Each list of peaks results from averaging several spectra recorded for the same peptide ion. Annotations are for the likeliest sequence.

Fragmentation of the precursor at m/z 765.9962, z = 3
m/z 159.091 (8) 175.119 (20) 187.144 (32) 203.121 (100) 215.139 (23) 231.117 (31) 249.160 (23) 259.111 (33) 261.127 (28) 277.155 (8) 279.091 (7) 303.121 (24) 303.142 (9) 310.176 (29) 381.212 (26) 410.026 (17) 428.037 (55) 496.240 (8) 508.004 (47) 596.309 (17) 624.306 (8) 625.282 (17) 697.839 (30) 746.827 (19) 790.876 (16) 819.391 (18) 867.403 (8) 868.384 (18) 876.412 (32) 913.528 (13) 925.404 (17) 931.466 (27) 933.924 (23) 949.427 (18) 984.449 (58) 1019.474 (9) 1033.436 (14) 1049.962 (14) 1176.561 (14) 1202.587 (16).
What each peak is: W immonium 159.091; a_2 203.121; b_2 231.117; y_2 310.176; y_3 381.212; y_4 496.240; y_12-H3PO4 2+ 624.306; y_5 625.282; y_13-H3PO4 2+ 697.839; y_13 2+ 746.827; y_14-H3PO4 2+ 790.876; y_15-H3PO4 2+ 819.391; y_15 2+ 868.384; y_16-H3PO4 2+ 876.412; y_16 2+ 925.404; y_17-H3PO4 2+ 933.924; y_9-H3PO4 949.427; y_18-H3PO4 2+ 984.449; y_18 2+ 1033.436; y_19-H3PO4 2+ 1049.962; y_11-H3PO4 1176.561
Best match: VMTDNGWFAARPS(ph)GTEDAYK
Probability correct: 75%
Also possible: VMTDNGWFAARPSGT(ph)EDAYK, 25%
The site of the modification is ambiguous.

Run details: Taxonomy: Escherichia coli. MS2 fragmentation method: HCD.